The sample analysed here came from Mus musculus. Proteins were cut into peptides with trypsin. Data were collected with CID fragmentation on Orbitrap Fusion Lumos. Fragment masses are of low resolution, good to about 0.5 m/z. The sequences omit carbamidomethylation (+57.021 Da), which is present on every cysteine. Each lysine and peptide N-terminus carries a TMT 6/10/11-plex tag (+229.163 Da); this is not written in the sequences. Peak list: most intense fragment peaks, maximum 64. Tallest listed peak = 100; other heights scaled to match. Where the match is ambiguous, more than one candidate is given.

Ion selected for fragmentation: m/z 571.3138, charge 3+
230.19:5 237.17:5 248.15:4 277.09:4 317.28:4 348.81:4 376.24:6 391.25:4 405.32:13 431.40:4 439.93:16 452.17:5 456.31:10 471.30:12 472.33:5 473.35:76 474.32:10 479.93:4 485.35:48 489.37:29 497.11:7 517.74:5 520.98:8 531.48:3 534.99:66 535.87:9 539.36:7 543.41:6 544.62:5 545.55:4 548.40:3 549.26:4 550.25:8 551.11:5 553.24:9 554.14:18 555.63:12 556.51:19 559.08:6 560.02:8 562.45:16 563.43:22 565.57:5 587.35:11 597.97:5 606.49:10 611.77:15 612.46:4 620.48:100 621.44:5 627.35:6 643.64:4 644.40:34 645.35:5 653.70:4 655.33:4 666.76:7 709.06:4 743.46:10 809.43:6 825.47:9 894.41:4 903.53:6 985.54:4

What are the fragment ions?
376.24 y1, 405.32 b5 2+, 456.31 y2-NH3, 473.35 y2, 474.32 y2 13C, 485.35 b6 2+, 534.99 b7 2+, 550.25 b3-H2O, 563.43 b8 2+, 587.35 y3, 611.77 b9-NH3 2+ or b9-H2O 2+, 620.48 b9 2+, 627.35 y4-NH3, 644.40 y4, 645.35 y4 13C, 743.46 y5, 809.43 b5, 903.53 y6

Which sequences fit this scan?
HNSQLCVGNPK
Confidence in the match: very high, 99%
Other possibilities: none found

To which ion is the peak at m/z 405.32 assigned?
m/z 405.32 corresponds to b5 2+, i.e. the first 5 residues (HNSQL), charge 2+.